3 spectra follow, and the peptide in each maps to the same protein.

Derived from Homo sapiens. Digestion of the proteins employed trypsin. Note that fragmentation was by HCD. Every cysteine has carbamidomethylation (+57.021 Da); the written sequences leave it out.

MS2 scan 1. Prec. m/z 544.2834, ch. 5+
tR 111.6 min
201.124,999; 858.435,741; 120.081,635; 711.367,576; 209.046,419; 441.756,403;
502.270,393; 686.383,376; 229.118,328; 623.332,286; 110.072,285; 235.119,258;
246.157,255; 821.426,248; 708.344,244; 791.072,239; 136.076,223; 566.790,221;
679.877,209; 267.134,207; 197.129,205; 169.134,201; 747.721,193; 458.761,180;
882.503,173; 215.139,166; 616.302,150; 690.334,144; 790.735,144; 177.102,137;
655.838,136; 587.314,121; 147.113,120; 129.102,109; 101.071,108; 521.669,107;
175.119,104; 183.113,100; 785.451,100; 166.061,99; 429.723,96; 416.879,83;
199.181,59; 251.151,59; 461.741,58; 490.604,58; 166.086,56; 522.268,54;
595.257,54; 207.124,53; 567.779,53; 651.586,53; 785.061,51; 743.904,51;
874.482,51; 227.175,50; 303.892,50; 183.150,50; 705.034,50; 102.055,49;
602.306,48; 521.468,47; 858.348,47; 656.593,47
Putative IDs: {"PHLEGAAFRDHQLLEPIRDFEAR": 0.99}
What each peak is:
- y1, 175.119
- y2, 246.157
- y4, 522.268
- y8++, 502.270
- y9++, 566.790
- y10++, 623.332
- y11++, 679.877
- y12++, 743.904
- y17+++, 705.034
- y19+++, 747.721
- y20+++, 790.735
- b2, 235.119
- b11++, 616.302
- a2, 207.124
- imm(Q), 101.071
- imm(E), 102.055
- imm(H), 110.072
- imm(F), 120.081
- y20+++ M+1, 791.072

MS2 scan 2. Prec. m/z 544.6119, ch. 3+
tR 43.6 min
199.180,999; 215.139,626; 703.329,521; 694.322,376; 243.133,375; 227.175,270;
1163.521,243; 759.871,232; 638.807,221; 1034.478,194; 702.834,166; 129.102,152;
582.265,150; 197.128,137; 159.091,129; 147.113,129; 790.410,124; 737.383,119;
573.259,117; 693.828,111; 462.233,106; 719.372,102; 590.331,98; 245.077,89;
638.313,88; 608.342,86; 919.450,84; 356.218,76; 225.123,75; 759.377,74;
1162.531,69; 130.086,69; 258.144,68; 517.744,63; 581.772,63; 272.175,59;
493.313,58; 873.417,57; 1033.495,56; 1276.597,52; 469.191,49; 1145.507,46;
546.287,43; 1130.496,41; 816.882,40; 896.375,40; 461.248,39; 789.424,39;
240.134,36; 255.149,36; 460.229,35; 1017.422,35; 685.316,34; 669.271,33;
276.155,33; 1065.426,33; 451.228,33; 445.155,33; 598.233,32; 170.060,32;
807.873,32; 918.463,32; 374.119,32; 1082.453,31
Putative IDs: {"IIEIEDEAEKWQ[+0.9840]K": 0.99}
What each peak is:
- y1, 147.113
- y2, 276.155
- y3, 462.233
- y4, 590.331
- y5, 719.372
- y6, 790.410
- y7, 919.450
- y7++, 460.229
- y8, 1034.478
- y8++, 517.744
- y9, 1163.521
- y9++, 582.265
- y10, 1276.597
- y10++, 638.807
- y11++, 703.329
- y12++, 759.871
- b2, 227.175
- b3, 356.218
- y1-H2O, 129.102
- y1-NH3, 130.086
- y2-H2O, 258.144
- y7-H2O++, 451.228
- y9-H2O, 1145.507
- y9-H2O++, 573.259
- y11-H2O++, 694.322
- a2, 199.180
- int IE-CO, 215.139
- int IE-H2O, 225.123
- int IE, 243.133
- int ED, 245.077
- int EDE, 374.119
- int EDEA, 445.155
- imm(W), 159.091

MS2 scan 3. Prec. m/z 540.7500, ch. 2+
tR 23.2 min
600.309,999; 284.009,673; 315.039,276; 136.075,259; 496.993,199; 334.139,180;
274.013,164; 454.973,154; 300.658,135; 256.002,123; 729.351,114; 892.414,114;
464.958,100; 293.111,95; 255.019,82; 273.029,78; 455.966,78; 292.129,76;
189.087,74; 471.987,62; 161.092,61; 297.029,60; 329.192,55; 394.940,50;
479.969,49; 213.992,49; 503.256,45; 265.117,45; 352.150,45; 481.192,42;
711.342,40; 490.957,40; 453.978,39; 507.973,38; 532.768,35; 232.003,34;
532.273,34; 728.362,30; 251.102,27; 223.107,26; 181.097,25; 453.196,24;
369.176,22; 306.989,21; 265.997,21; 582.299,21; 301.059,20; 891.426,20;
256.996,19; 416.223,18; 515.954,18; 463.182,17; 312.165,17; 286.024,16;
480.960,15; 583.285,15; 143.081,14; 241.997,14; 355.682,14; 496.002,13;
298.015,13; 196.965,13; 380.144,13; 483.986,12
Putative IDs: {"TSYQ[+0.9840]PSSPGR": 0.99}
What each peak is:
- y3, 329.192
- y4, 416.223
- y5, 503.256
- y6, 600.309
- y6++, 300.658
- y7, 729.351
- y8, 892.414
- b2, 189.087
- b3, 352.150
- b4, 481.192
- y3-NH3, 312.165
- y6-H2O, 582.299
- y6-NH3, 583.285
- y7-H2O, 711.342
- b3-H2O, 334.139
- b4-H2O, 463.182
- a2, 161.092
- a4, 453.196
- int SY-CO, 223.107
- int SY, 251.102
- int YQ[+0.9840]-CO, 265.117
- int YQ[+0.9840], 293.111
- int PSSP, 369.176
- int SYQ[+0.9840], 380.144
- imm(Y), 136.075

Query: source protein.
Tripartite motif-containing protein 29 (TRIM29, Q14134).

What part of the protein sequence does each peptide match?
PHLEGAAFRDHQLLEPIRDFEAR (201-223), IIEIEDEAEKWQK (282-294), TSYQPSSPGR (483-492).

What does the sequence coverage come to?
46 of 588 residues; coverage 8%.